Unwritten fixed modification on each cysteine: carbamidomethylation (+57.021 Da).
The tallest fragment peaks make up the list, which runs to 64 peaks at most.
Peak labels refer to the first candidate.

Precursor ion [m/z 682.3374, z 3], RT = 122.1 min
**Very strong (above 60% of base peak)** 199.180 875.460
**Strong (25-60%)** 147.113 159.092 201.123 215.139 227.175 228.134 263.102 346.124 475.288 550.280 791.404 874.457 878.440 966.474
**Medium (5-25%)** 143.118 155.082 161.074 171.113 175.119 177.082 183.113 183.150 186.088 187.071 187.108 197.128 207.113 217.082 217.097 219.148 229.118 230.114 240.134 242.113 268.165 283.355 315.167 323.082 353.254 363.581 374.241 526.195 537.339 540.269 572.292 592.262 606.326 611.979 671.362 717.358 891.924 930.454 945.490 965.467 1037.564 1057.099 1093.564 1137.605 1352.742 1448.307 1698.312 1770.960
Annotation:
147.113 y1 +K
374.241 y3 +QV
475.288 y4 +T
606.326 y5 +M
791.404 y7 +GQ
878.440 y8 +S
965.467 y9 +S
227.175 b2 +LL
572.292 b5 +SEE
671.362 b6 +V
717.358 y6-NH3
199.180 a2
346.124 internal-SEE
Sequence: LLSEEVFDFSSGQMTQVK
Probability correct: 0.99
Monoisotopic mass: 2043.9823 Da
Share of listed intensity explained: 28%
Cleavages seen: 10 of 17
Species: Dicentrarchus labrax

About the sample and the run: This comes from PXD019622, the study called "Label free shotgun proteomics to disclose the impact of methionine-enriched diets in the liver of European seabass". organism=Dicentrarchus labrax. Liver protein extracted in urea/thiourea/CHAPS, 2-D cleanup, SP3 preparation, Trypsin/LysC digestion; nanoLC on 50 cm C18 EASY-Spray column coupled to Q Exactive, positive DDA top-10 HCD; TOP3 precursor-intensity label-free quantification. Recorded for this sample: material: liver; time: 85 days of feeding. Protein digestion was performed with trypsin. Measured on Q Exactive.